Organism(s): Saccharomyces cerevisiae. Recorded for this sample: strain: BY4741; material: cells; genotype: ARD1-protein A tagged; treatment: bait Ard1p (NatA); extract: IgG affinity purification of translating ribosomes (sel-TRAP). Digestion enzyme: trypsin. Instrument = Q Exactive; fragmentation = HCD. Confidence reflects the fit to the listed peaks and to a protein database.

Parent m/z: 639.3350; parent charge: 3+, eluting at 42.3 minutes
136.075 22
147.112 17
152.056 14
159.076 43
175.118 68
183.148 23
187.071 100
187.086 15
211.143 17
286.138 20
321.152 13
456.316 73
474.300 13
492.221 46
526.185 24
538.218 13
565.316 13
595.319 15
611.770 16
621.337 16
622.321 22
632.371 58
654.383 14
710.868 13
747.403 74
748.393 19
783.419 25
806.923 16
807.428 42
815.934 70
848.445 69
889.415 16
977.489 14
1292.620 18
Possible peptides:
1) DAVPIKSEVETN[+0.9840]GTSIVR, probability 99%
Theoretical neutral mass: 1914.9898 Da
Precursor mass error: -3.5 ppm
Intensity explained: 64%
Bond coverage: 10 of 17
Protein: Tricalbin-2 (TCB2, P48231)
Organism: Saccharomyces cerevisiae
Stretches of unproven order: D1-A2, P4-I5, S7-V9, G13-T14, S15-V17
Peak assignments: b2+ (187.071); y7+ (747.403); y15++ (815.934); y8+ (848.445); y1+ (175.118); y6+ (632.371); a2+ (159.076); y15-NH3++ (807.428); PI-CO internal (183.148); b3+ (286.138); y12+ (1292.620); PI internal (211.143); y15-H2O++ (806.923); y9+ (977.489); PIKSEV internal (654.383); y13++ (710.868); y4+ (474.300)